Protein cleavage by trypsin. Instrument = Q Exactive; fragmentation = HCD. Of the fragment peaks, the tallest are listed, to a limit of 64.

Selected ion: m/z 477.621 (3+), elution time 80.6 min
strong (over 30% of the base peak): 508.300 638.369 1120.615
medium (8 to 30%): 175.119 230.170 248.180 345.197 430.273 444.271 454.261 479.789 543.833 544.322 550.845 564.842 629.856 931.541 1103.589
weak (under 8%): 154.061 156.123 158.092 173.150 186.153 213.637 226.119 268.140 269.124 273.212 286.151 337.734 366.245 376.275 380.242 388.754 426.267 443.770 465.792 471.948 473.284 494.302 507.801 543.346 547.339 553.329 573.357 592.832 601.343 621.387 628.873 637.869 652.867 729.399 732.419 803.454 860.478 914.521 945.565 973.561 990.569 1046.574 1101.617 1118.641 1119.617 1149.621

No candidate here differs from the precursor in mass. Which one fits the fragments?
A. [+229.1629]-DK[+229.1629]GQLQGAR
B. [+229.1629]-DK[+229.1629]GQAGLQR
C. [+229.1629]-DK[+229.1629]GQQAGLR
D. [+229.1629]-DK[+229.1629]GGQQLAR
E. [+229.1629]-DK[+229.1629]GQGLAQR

Choose B, [+229.1629]-DK[+229.1629]GQAGLQR. b and y ions matched to peaks: 9 for A, 12 for B, 9 for C, 6 for D and 9 for E.

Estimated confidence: 99%
Assigned peaks: 175.119 y1; 473.284 y4; 544.322 y5; 729.399 y7; 543.833 y8^2; 345.197 b1; 380.242 b3^2; 444.271 b4^2; 479.789 b5^2; 508.300 b6^2; 564.842 b7^2; 628.873 b8^2; 158.092 y1-NH3; 286.151 y2-NH3; 471.948 p-NH3^3; 543.346 int. K[+229.1629]GQ; 230.170 intact tag